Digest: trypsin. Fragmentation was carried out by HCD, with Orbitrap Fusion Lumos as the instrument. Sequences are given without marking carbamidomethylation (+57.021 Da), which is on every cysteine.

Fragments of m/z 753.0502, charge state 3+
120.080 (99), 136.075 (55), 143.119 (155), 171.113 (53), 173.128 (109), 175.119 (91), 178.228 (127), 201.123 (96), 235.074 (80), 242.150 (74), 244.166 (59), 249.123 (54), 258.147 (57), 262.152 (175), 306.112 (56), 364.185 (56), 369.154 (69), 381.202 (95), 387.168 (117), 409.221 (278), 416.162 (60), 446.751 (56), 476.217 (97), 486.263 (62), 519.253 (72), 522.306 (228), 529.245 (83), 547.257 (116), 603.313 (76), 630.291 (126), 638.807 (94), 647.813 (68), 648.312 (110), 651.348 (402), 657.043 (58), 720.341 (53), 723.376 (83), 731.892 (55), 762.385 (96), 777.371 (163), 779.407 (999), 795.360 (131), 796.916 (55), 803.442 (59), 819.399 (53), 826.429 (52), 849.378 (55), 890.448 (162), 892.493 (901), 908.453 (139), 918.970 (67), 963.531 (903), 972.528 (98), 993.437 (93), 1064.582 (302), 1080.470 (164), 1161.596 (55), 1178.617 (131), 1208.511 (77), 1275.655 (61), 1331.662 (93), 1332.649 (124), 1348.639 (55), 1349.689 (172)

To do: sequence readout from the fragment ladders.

Taking the precursor at m/z 753.0502 with its charge of 3+, we get a neutral mass of 2256.129 Da.

Reading from the C-terminal end, the y series starts at water plus a proton (19.018):
y1 175.119: +156.101 = R
y2 262.152: +87.033 = S
y3 409.221: +147.069 = F
y4 522.306: +113.085 = L/I
y5 651.348: +129.042 = E
y6 779.407: +128.059 = Q
y7 892.493: +113.086 = L/I
y8 963.531: +71.038 = A
y9 1064.582: +101.051 = T
y10 1178.617: +114.035 = N
y12 1349.689: +171.072 = perhaps G + N (order unknown)
Step from the final y ion to the whole peptide (MH+): 907.45 = an unread stretch

Start at 1.007 (a proton) and follow the b series from the N-terminus:
b2 171.113: +170.106 = perhaps A + V, or G + L/I (order unknown)
b3 258.147: +87.034 = S
b5 476.217: +218.070 = perhaps A + M(+15.99), or M + S (order unknown)
b6 547.257: +71.040 = A
b7 648.312: +101.055 = T
b9 908.453: +260.141 = perhaps F + L/I (order unknown)

Sequence with mass gaps: [gap 170.106]S[gap 218.070]AT[gap 260.141][gap 171.072]NTALQELFSR. Read L as L or I.

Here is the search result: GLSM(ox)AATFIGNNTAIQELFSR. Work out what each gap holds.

Gap 170.106 -> GL (170.106)
Gap 218.070 -> M(ox)A (218.073)
Gap 260.141 -> FI (260.152)
Gap 171.072 -> GN (171.064)
Whole peptide: calculated 2256.121 Da, measured 2256.129.

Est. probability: 99%
Explained peaks: 120.08 imm(F); 143.12 a2; 171.11 b2; 175.12 y1; 235.07 internal SM(ox); 242.15 internal IQ; 249.12 internal TF; 258.15 b3; 262.15 y2; 306.11 internal SM(ox)A; 381.20 y6-H2O++; 387.17 b4-H2O; 409.22 y3; 446.75 y7++; 476.22 b5; 522.31 y4; 529.25 b6-H2O; 547.26 b6; 630.29 b7-H2O; 648.31 b7; 651.35 y5; 723.38 y13-NH3++; 731.89 y13++; 762.39 y6-NH3; 777.37 b8-H2O; 779.41 y6; 796.92 y14-NH3++; 890.45 b9-H2O; 892.49 y7; 908.45 b9; 963.53 y8; 1064.58 y9; 1161.60 y10-NH3; 1178.62 y10; 1275.66 y11-NH3; 1331.66 y12-H2O; 1332.65 y12-NH3; 1348.64 b14-NH3; 1349.69 y12
Likely interfering peptide: SIYVSATVILQSGSDMVEAER [z=3] - 201.12 b2; 364.19 b3; 603.31 y5; 849.38 y7; 993.44 y9; 1080.47 y10